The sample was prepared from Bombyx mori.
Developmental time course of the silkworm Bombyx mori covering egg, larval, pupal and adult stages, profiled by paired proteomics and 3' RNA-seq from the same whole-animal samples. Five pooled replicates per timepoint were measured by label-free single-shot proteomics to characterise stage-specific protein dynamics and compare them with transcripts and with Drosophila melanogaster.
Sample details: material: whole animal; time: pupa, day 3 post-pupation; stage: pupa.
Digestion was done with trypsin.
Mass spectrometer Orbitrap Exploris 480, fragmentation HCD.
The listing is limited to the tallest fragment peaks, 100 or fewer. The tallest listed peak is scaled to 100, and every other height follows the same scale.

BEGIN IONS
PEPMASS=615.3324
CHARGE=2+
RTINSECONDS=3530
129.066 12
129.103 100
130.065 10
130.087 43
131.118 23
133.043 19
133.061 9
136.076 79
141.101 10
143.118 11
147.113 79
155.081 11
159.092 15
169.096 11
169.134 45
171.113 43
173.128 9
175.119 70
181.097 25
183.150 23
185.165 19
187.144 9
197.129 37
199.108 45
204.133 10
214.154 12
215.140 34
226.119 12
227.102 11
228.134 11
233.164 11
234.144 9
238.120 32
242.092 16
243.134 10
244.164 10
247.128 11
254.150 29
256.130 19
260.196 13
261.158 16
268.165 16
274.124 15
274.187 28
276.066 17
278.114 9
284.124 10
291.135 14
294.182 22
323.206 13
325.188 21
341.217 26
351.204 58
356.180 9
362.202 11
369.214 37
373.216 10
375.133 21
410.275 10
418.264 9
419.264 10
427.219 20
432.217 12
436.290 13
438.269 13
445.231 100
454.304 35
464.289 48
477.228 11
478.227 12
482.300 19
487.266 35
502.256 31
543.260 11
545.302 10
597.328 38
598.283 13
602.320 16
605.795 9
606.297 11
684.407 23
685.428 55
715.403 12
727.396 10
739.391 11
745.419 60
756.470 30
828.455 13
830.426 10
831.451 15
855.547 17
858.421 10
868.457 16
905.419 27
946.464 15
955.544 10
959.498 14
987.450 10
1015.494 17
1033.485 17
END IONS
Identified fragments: 147.11 y1 +K | 418.26 y4 +VAT | 685.43 y7 +PGI | 756.47 y8 +A | 855.55 y9 +V | 375.13 b3 +VN[Deamidated]C[Carbamidomethyl] | 129.10 y1-H2O | 130.09 y1-NH3 | 419.26 y9-H2O^2 | 133.04 immonium C(cam)
Best hit: VN[Deamidated]C[Carbamidomethyl]VAPGIVATK
Estimated probability: 0.65